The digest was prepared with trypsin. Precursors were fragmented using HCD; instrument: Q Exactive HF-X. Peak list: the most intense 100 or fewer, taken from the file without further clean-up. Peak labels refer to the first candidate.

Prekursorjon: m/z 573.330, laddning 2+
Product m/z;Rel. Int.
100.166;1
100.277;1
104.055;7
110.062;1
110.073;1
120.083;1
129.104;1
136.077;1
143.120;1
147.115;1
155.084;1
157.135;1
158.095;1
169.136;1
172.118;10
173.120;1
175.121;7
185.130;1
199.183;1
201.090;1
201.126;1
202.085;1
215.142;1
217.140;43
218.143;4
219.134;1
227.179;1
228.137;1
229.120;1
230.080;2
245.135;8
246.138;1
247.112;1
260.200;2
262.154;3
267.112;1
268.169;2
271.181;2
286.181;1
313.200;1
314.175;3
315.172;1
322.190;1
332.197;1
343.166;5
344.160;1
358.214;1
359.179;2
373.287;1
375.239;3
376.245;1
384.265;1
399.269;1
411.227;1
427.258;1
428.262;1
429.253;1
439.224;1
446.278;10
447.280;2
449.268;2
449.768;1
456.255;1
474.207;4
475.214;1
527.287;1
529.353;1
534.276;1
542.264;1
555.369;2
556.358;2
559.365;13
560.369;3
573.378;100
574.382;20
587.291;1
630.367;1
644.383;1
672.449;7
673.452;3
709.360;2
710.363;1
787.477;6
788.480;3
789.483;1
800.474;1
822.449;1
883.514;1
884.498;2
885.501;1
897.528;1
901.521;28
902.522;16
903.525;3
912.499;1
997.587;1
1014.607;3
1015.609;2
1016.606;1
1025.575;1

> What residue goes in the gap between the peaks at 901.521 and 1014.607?
Gap 113.086: leucine or isoleucine (L/I), residue mass 113.084.

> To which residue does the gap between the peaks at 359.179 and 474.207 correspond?
The gap amounts to 115.028; the matching residue is aspartate (D) at residue mass 115.027.

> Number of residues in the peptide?
10 residues in total.

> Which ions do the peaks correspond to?
175.121 y1 | 262.154 y2 | 375.239 y3 | 446.278 y4 | 559.365 y5 | 672.449 y6 | 787.477 y7 | 901.521 y8 | 1014.607 y9 | 245.135 b2 | 359.179 b3 | 474.207 b4 | 587.291 b5 | 884.498 b8 | 158.095 y1-NH3 | 358.214 y3-NH3 | 428.262 y4-H2O | 429.253 y4-NH3 | 271.181 y5-H2O++ | 883.514 y8-H2O | 997.587 y9-NH3 | 217.140 a2 | 157.135 internal-LA-CO | 185.130 internal-LA | 199.183 internal-LL-CO | 201.126 internal-LS | 202.085 internal-ND-CO | 227.179 internal-LL | 228.137 internal-IN | 229.120 internal-DL | 230.080 internal-ND | 343.166 internal-IND | 104.055 immonium M | 218.143 a2 iso1 | 246.138 b2 iso1 | 376.245 y3 iso1 | 447.280 y4 iso1 | 475.214 b4 iso1 | 560.369 y5 iso1 | 673.452 y6 iso1 | 788.480 y7 iso1 | 789.483 y7 iso2 | 885.501 b8 iso1 | 902.522 y8 iso1 | 903.525 y8 iso2 | 1015.609 y9 iso1 | 1016.606 y9 iso2

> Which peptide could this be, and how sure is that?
{"MINDLLALSR": "99%"}

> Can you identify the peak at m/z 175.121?
At m/z 175.121: y1, corresponding to the last residue (R), charge 1+.